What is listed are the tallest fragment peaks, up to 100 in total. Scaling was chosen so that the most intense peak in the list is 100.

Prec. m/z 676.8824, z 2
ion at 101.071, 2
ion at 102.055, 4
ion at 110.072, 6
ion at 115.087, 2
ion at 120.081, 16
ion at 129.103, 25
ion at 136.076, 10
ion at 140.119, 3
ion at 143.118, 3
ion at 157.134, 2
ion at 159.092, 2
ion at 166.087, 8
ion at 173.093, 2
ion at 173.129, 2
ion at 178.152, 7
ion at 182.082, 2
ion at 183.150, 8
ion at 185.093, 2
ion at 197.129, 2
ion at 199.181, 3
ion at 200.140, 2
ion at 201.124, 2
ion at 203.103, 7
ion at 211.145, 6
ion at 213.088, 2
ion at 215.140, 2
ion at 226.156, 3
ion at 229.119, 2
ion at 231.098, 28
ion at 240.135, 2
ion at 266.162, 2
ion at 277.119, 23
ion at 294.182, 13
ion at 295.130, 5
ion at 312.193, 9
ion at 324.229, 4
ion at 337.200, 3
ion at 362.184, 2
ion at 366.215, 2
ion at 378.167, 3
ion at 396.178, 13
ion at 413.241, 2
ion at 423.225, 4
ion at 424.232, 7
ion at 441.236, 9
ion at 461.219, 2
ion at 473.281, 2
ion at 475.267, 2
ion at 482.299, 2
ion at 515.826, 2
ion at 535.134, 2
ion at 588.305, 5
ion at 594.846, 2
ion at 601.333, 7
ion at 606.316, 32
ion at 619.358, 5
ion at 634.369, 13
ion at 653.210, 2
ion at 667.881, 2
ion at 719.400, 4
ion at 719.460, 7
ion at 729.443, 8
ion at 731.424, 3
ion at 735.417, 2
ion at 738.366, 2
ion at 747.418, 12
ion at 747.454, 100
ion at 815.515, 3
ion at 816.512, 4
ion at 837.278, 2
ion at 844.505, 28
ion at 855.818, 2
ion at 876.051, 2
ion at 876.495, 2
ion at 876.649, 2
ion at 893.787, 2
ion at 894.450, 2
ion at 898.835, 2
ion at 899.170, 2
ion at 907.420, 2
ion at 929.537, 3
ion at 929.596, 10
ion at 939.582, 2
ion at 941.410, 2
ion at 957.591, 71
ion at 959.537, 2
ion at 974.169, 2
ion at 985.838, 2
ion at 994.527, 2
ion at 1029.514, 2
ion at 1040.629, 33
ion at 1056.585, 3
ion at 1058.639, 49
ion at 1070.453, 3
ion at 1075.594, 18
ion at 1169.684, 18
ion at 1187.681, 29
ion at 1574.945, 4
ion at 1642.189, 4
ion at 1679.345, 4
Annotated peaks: imm(E) = 102.06 | imm(H) = 110.07 | imm(F) = 120.08 | y1 = 166.09 | PI-CO internal = 183.15 | SP internal = 185.09 | IT-H2O internal = 197.13 | TE-CO internal = 203.10 | PI internal = 211.15 | TE-H2O internal = 213.09 | IT internal = 215.14 | TE internal = 231.10 | b2 = 266.16 | y2-H2O = 277.12 | PIT-H2O internal = 294.18 | y2 = 295.13 | PIT internal = 312.19 | PIL internal = 324.23 | b3 = 337.20 | y3-H2O = 378.17 | y3 = 396.18 | b4 = 424.23 | PITE internal = 441.24 | y5-H2O = 588.31 | y5 = 606.32 | b6 = 634.37 | precursor-H2O^2+ = 667.88 | y6 = 719.40 | a7 = 719.46 | b7-H2O = 729.44 | b7 = 747.45 | a8 = 816.51 | b8 = 844.51 | y8 = 929.54 | a9 = 929.60 | b9-H2O = 939.58 | b9 = 957.59 | b10-H2O = 1040.63 | b10 = 1058.64 | b11 = 1187.68
Proposed peptide: KHASPILPITEF
Confidence in the match: very high, 99%
Alternatives: none close
Modifications: none | Backbone bonds with an ion: 9 of 11 | From protein: Lamina-associated polypeptide 2, isoforms beta/gamma (TMPO, P42167) | Position in protein: 303-314 | Protein's organism: Homo sapiens

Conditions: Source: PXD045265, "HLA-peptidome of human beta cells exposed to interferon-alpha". Source species: Homo sapiens. HLA-I immunoprecipitation with W6/32 antibody, peptides eluted in 10% acetic acid, fractionated by RP-HPLC (odd/even pools), analysed on Ultimate 3000 RSLCnano with Fusion Lumos, C18 column, DDA, label-free. The sample: strain: ECN90 beta-cell line; material: pancreatic beta cells; treatment: interferon-alpha; fraction: even HPLC fractions pool. No protease was used to prepare these peptides.